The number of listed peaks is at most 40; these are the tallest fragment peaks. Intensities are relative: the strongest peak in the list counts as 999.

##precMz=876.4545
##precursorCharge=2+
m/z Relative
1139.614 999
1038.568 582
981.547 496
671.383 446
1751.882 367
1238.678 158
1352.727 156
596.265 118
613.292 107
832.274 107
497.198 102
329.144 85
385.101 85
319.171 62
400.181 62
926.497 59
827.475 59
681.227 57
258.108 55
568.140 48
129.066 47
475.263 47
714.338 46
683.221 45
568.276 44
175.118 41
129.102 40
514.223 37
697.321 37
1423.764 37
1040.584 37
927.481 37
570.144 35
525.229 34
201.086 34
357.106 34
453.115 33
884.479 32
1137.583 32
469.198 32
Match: GAEAANVTGPGGVPVK(fo)GSR - good
PTMs: formylation on K16; Calculated mass: 1750.8962 Da; Precursor mass error: -1.0 ppm; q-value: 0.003; From protein: Y box protein 2 (Ybx2, B2RUF0); Position in protein: 155-173; Measured neutral mass: 1750.894 Da; Order not fixed by the main ion series: G1-A2, G12-V13, P14-V15, G17-S18
Marked peaks: 129.066 = b2 | 175.118 = y1 | 201.086 = int(AE) | 258.108 = b3 | 319.171 = y3 | 329.144 = b4 | 400.181 = b5 | 475.263 = y4 | 497.198 = b6-NH3 | 514.223 = b6 | 596.265 = b7-NH3 | 613.292 = b7 | 671.383 = y6 | 697.321 = b8-NH3 | 714.338 = b8 | 827.475 = y8 | 884.479 = y9 | 981.547 = y10 | 1038.568 = y11 | 1139.614 = y12 | 1238.678 = y13 | 1352.727 = y14 | 1423.764 = y15

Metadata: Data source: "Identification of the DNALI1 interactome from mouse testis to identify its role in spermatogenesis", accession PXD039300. Species: Mus musculus. Sample conditions: material: testis; genotype: wild type; treatment: anti-DNALI1 immunoprecipitation; extract: anti-DNALI1 immunoprecipitate; method: Orbitrap Fusion HCD DDA. The proteins were cleaved with trypsin. These are deconvoluted peaks, so an ion of higher charge, the precursor included, can appear at its 1+ m/z.